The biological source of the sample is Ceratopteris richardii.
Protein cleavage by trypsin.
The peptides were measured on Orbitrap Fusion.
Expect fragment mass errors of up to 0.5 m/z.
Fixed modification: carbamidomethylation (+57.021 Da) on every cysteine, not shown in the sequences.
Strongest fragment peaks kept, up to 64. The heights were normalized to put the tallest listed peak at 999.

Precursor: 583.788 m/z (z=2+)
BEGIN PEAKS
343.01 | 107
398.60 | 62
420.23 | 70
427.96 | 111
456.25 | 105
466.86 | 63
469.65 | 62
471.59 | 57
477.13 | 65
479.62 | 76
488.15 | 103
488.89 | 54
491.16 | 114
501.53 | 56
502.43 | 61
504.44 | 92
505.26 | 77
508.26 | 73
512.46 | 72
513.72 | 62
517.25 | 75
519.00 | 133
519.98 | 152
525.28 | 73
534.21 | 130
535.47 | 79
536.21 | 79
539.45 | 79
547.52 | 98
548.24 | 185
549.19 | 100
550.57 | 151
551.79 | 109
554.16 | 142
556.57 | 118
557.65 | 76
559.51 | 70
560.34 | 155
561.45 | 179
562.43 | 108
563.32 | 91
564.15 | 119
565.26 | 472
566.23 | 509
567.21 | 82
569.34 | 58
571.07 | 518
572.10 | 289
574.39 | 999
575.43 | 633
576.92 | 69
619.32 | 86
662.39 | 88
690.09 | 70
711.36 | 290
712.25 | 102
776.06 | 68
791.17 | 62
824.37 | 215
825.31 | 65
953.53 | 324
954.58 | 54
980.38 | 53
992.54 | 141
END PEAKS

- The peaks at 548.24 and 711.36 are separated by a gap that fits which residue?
  The residue mass of tyrosine (Y) is 163.06, which matches the gap of 163.12.

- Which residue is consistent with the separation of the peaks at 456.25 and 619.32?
  The spacing of 163.07 matches tyrosine (Y), whose residue mass is 163.06.

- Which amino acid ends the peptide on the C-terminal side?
  K = lysine.

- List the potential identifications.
  VNELYQEGSK
ID confidence: 99%

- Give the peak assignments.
  * 420.23 = y4
* 548.24 = y5
* 711.36 = y6
* 824.37 = y7
* 953.53 = y8
* 534.21 = y9 2+
* 343.01 = b3
* 456.25 = b4
* 619.32 = b5
* 574.39 = precursor-H2O 2+
* 712.25 = y6 M+1
* 825.31 = y7 M+1
* 954.58 = y8 M+1

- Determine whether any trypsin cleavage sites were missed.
  No missed cleavages.